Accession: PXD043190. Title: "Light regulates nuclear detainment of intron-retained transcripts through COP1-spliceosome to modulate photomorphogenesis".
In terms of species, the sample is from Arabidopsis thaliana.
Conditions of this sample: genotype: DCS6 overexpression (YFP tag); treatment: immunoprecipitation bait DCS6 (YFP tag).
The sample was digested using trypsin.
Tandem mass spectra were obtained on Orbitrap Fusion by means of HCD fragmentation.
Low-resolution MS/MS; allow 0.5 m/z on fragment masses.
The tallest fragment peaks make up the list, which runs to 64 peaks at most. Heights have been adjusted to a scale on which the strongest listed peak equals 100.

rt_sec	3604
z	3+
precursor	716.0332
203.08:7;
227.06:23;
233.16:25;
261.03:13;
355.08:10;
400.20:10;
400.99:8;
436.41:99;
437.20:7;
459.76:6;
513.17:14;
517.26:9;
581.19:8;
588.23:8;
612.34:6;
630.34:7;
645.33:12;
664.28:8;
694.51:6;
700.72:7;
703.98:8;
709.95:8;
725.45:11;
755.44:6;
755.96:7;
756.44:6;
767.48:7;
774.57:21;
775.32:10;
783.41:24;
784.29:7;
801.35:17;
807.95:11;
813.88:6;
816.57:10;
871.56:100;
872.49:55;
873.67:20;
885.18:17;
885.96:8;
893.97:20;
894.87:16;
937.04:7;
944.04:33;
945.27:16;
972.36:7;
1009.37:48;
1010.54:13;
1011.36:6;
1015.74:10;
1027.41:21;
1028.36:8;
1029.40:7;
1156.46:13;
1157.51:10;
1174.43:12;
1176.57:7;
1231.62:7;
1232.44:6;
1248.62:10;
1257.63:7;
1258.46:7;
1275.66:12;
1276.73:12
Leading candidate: EMVGDRLPEFTPEQSALVK (99%)
Calculated monoisotopic mass: 2145.0776 Da; Precursor mass error: +0.1 ppm; Share of listed intensity explained: 62%; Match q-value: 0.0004; Residues the ladder does not order: G4-D5, R6-L7, S15-K19
What each peak is:
  233.16 a2
  261.03 b2
  436.41 y8++
  517.26 y5
  588.23 b10++
  645.33 y6
  664.28 y12-H2O++
  709.95 prec-H2O+++
  756.44 y7-H2O
  774.57 y7
  783.41 b7-H2O
  801.35 b7
  807.95 y14++
  871.56 y8
  872.49 y8 iso1
  893.97 y16++
  972.36 y9
  1009.37 y18++
  1027.41 b9
  1028.36 b9 iso1
  1156.46 b10-H2O
  1157.51 b10-H2O iso1
  1174.43 b10
  1231.62 y11-NH3
  1232.44 y11-NH3 iso1
  1248.62 y11
  1257.63 b11-H2O
  1258.46 b11-NH3
  1275.66 b11